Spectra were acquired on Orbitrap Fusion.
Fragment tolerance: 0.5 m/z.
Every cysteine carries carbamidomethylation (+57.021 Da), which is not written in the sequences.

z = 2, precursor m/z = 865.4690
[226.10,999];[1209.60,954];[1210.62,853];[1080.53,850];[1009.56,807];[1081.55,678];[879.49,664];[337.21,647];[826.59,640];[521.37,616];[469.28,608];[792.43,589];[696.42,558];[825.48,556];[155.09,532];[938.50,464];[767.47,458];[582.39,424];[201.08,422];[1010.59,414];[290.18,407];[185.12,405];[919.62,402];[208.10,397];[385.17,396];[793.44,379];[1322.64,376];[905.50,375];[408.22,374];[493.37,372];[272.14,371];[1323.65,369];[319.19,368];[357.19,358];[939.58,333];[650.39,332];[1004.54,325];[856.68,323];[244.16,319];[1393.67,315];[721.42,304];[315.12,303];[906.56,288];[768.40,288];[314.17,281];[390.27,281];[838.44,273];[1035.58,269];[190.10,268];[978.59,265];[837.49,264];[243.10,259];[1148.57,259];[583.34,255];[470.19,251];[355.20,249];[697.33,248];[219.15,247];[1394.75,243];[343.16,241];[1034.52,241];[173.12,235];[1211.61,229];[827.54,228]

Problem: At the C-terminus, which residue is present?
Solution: Lysine (K).

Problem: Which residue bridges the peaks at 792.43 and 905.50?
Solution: They sit 113.07 apart, and that matches leucine or isoleucine (L/I) (residue mass 113.08).

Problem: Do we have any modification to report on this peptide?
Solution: Yes. To be listed: a heavy SILAC label on K1 and a heavy SILAC label on K16.

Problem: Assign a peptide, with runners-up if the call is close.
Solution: K[Label:13C(6)15N(2)]AEALEAAIENLNEAK[Label:13C(6)15N(2)] [0.99]

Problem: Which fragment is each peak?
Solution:
ion	m/z
y1+	155.09
b2-H2O+	190.10
b2+	208.10
y2+	226.10
b3-H2O+	319.19
b3+	337.21
y3+	355.20
b4-H2O+	390.27
b4+	408.22
y4+	469.28
y4+ isotope	470.19
a5+	493.37
b5+	521.37
y5+	582.39
b6+	650.39
y6+	696.42
y6+ isotope	697.33
b7+	721.42
b8+	792.43
b8+ isotope	793.44
y7+	825.48
p-H2O++	856.68
b9+	905.50
y8+	938.50
y8+ isotope	939.58
y9+	1009.56
y9+ isotope	1010.59
b10+	1034.52
y10+	1080.53
y10+ isotope	1081.55
b11+	1148.57
y11+	1209.60
y11+ isotope	1210.62
y12+	1322.64
y12+ isotope	1323.65
y13+	1393.67
y13+ isotope	1394.75